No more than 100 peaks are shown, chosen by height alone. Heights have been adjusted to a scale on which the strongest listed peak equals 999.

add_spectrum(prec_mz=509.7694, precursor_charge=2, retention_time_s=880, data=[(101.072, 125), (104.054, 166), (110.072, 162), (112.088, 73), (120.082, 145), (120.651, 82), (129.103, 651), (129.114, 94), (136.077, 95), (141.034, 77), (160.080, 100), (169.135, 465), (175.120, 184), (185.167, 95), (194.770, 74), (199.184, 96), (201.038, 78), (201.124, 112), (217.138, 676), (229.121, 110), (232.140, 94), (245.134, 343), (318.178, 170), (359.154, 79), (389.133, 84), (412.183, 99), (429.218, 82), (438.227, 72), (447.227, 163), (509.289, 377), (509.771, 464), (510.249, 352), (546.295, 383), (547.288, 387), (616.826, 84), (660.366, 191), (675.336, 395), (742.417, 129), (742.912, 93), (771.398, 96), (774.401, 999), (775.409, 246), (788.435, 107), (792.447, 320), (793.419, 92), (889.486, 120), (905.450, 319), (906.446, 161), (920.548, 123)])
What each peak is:
- y3, 318.178
- y4, 447.227
- y5, 546.295
- y6, 675.336
- y7, 774.401
- y8, 905.450
- b2, 245.134
- y1-H2O, 129.103
- y4-H2O, 429.218
- a2, 217.138
- precursor++, 509.771
- VE-CO internal, 201.124
- VE internal, 229.121
- immonium M, 104.054
- y7 13C, 775.409
- y8 13C, 906.446
Potential peptides:
1) IMVEVENGK (prob. 0.99)
Modifications: none
Chemical formula: C43H75N11O15S
Monoisotopic mass: 1017.5165 Da
Precursor mass error: +7.6 ppm
Precursor neutral mass: 1017.524 Da

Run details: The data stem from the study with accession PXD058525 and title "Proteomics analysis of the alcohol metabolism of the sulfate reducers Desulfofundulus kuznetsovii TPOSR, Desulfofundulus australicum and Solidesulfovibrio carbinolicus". Sample conditions: material: cells; genotype: wild type; treatment: electron donor: ethanol; dose: 20 mM; medium: sulfate basal medium with cobalt and vitamin B12; time: mid-exponential phase. Enzymatic digestion was performed using trypsin. For these measurements the instrument was Orbitrap Exploris 480 and fragmentation was done by HCD.